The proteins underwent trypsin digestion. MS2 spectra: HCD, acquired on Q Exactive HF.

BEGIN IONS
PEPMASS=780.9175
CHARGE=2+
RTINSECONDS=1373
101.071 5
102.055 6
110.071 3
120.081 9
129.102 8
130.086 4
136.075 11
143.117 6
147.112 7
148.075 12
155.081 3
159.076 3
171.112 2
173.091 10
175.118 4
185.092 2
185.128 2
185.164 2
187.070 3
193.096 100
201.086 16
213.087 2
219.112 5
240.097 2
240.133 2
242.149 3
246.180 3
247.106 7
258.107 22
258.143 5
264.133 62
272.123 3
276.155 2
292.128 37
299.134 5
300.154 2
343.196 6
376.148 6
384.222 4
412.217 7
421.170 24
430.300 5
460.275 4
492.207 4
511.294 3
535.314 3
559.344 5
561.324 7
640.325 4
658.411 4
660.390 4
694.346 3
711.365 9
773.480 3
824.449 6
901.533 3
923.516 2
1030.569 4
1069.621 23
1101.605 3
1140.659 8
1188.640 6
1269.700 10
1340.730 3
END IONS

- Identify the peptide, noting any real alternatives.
  [+57.0215]-YAEAPSNIVEALVK
Confidence in the match: high, 85%
Competing matches: none in contention

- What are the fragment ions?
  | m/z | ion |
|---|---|
| 102.055 | immonium E |
| 129.102 | y1-H2O+ |
| 130.086 | y1-NH3+ |
| 136.075 | immonium Y |
| 147.112 | y1+ |
| 173.091 | int. AE-CO |
| 185.092 | int. PS |
| 185.128 | int. AL |
| 193.096 | a1+ |
| 201.086 | int. AE |
| 246.180 | y2+ |
| 264.133 | a2+ |
| 272.123 | int. AEA |
| 292.128 | b2+ |
| 299.134 | int. PSN |
| 300.154 | int. VEA |
| 412.217 | int. PSNI |
| 421.170 | b3+ |
| 430.300 | y4+ |
| 492.207 | b4+ |
| 535.314 | y10++ |
| 559.344 | y5+ |
| 640.325 | int. PSNIVE |
| 658.411 | y6+ |
| 1069.621 | y10+ |
| 1140.659 | y11+ |
| 1269.700 | y12+ |
| 1340.730 | y13+ |

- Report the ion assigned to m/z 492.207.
  m/z 492.207 is b4+: the first 4 residues (YAEA), charge 1+.

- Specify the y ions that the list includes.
  y1, y2, y4, y5, y6, y10, y11, y12 and y13.

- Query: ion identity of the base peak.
  m/z 193.096 is a1+: the first residue (Y), charge 1+, minus CO.